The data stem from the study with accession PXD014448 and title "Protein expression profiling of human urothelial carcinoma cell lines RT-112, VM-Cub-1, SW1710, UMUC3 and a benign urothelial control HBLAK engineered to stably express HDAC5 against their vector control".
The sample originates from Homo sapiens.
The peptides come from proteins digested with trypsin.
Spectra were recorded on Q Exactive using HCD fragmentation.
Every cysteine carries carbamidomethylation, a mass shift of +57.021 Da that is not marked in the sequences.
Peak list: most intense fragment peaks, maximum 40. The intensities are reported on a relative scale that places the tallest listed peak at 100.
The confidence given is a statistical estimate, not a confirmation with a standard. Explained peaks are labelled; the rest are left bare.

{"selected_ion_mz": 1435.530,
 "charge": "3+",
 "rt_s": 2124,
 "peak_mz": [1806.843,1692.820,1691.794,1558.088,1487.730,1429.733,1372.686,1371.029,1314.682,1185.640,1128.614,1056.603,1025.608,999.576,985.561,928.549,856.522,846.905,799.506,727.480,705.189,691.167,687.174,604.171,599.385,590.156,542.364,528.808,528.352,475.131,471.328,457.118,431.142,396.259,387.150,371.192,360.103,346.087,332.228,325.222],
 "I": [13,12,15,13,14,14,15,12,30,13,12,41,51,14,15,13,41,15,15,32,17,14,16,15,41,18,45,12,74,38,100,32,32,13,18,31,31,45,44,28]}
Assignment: no confident match
Observed mass: 4303.568 Da